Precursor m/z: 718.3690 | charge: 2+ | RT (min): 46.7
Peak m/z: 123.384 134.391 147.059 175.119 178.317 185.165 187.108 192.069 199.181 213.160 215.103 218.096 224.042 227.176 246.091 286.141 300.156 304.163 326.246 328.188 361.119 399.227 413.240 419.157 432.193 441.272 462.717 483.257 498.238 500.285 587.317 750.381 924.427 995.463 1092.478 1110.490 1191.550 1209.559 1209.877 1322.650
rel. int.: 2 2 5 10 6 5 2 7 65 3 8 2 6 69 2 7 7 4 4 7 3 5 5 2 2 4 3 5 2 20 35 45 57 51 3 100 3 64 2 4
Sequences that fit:
- LLVDAC(+71.04)YSPVER 99%
Calculated monoisotopic mass: 1434.7177 Da; Precursor error: +4.0 ppm; Neutral mass: 1434.723 Da; Order taken from the database: P9-V10
Peak annotations: y1 = 175.119 | y2 = 304.163 | y4 = 500.285 | y5 = 587.317 | y6 = 750.381 | y7 = 924.427 | y7 2+ = 462.717 | y8 = 995.463 | y8 2+ = 498.238 | y9 = 1110.490 | y10 = 1209.559 | y11 = 1322.650 | b2 = 227.176 | b3 = 326.246 | b4 = 441.272 | y4-NH3 = 483.257 | y9-H2O = 1092.478 | y10-H2O = 1191.550 | a2 = 199.181 | int LV-CO = 185.165 | int VD-CO = 187.108 | int LV = 213.160 | int VD = 215.103 | int AC(+71.04)-CO = 218.096 | int AC(+71.04) = 246.091 | int VDA = 286.141 | int LVD = 328.188 | int DAC(+71.04) = 361.119 | int LVDA = 399.227

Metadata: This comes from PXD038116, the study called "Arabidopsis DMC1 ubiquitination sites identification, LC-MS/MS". Proteins were digested with trypsin. The spectra were recorded on Orbitrap Fusion Lumos.